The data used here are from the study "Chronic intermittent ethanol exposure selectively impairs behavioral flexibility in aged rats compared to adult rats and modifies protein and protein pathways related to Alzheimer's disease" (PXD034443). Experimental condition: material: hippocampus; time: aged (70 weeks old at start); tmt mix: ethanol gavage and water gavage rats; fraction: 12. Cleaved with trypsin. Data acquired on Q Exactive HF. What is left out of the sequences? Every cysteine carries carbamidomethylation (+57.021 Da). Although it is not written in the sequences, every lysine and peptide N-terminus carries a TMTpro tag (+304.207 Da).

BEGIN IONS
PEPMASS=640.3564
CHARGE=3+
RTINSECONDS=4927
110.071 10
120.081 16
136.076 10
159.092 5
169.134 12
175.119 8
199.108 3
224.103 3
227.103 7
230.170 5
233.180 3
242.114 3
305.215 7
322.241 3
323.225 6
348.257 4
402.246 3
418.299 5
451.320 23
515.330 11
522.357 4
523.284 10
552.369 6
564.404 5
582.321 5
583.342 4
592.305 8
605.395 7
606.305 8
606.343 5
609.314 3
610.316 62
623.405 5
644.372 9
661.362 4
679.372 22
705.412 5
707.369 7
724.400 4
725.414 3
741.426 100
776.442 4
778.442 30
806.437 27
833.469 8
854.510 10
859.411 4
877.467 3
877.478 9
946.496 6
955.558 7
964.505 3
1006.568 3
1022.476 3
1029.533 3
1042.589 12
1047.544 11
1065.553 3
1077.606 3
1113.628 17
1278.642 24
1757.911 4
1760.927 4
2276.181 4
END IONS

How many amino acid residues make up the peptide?
14 amino acid residues.

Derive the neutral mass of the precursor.
With 1.00728 as the proton mass, (m/z − 1.00728) × 3 = 1918.047 Da.

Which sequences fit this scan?
W[Dioxidation]SPVASTLPELVQR
Chance of being right: 90%

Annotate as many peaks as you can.
159.092 immonium W; 175.119 y1; 199.108 internal-PE-CO; 227.103 internal-PE; 305.215 intact tag; 402.246 y3; 515.330 y4; 523.284 b1; 582.321 a2; 592.305 b2-H2O; 610.316 b2; 644.372 y5; 679.372 a3; 707.369 b3; 724.400 y6-NH3; 741.426 y6; 778.442 a4; 806.437 b4; 854.510 y7; 877.478 b5; 946.496 b6-H2O; 955.558 y8; 964.505 b6; 1042.589 y9; 1047.544 b7-H2O; 1065.553 b7; 1113.628 y10

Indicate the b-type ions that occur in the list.
b1, b2, b3, b4, b5, b6 and b7.

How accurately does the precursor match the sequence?
The computed m/z is 640.3568; the error is therefore -0.6 ppm.